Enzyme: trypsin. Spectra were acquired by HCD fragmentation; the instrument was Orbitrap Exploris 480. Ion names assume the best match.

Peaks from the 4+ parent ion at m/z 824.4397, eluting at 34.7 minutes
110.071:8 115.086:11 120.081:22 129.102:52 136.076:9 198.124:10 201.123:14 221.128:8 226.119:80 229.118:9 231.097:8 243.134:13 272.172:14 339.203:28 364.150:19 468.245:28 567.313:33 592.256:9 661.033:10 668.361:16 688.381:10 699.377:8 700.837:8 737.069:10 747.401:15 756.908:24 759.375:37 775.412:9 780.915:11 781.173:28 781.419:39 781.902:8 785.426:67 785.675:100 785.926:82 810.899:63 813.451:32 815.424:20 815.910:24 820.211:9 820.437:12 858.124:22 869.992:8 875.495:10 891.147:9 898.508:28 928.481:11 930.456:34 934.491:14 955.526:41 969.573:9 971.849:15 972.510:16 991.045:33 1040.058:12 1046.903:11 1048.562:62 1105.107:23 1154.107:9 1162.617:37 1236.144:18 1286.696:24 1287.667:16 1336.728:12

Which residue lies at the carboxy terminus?
Lysine, symbol K.

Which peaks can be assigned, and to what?
  110.071 immonium H
  120.081 immonium F
  129.102 a2
  339.203 PQI internal
  364.150 TFD internal
  468.245 PQIE internal
  567.313 PQIEV internal
  661.033 y19³⁺
  668.361 PQIEVT internal
  688.381 y13²⁺
  699.377 y20³⁺
  737.069 y21³⁺
  747.401 y7
  756.908 y14²⁺
  775.412 y22³⁺
  813.451 y15²⁺
  858.124 y24³⁺
  869.992 y16²⁺
  875.495 y8
  891.147 y25³⁺
  898.508 y17²⁺
  955.526 y18²⁺
  971.849 y27³⁺
  972.510 y9-H2O
  991.045 y19²⁺
  1040.058 y20-NH3²⁺
  1048.562 y20²⁺
  1105.107 y21²⁺
  1154.107 y22-NH3²⁺
  1162.617 y22²⁺
  1236.144 y23²⁺

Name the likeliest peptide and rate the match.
{"GVPQIEVTFDIDANGILHVSAKDKGTGKEQK": 0.99}